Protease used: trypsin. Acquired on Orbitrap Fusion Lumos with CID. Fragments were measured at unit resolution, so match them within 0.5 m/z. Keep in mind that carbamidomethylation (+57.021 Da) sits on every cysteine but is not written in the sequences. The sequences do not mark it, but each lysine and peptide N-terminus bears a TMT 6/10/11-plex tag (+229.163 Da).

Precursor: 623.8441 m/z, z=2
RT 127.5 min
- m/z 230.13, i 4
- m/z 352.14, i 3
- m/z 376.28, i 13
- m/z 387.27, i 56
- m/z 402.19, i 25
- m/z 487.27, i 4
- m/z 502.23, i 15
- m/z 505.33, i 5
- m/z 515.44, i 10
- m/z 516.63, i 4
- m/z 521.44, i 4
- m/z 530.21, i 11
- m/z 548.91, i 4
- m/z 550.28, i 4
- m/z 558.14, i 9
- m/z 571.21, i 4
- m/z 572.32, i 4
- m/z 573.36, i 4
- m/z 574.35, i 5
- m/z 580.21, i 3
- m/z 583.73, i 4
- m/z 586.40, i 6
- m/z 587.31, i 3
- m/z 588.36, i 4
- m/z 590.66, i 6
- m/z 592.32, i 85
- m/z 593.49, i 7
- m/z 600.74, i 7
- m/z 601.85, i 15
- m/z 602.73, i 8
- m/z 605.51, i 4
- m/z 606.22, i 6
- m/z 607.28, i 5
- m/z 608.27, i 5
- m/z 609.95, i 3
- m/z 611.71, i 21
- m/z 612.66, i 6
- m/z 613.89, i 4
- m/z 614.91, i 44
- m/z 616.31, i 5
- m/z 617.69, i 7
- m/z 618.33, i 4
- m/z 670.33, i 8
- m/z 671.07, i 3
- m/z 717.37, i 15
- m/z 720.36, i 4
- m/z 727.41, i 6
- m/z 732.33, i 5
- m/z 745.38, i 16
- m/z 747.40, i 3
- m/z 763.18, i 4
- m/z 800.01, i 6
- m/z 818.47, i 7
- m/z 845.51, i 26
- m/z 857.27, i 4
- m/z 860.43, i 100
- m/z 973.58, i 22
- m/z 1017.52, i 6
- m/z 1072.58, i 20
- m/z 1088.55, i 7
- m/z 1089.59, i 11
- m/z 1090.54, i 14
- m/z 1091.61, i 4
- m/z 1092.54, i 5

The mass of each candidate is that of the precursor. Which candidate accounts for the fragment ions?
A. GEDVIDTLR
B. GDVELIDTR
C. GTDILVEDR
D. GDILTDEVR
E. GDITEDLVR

Answer E: GDITEDLVR. In terms of matched b and y ions, the counts are 2 for A, 4 for B, 2 for C, 6 for D and 11 for E.

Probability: 0.99
Fragment assignments:
m/z 387.27: y3
m/z 402.19: b2
m/z 487.27: a3
m/z 502.23: y4
m/z 515.44: b3
m/z 516.63: b3+i
m/z 588.36: a4
m/z 614.91: precursor-H2O(2+)
m/z 616.31: b4
m/z 717.37: a5
m/z 727.41: b5-H2O
m/z 732.33: y6
m/z 745.38: b5
m/z 845.51: y7
m/z 860.43: b6
m/z 973.58: b7
m/z 1072.58: b8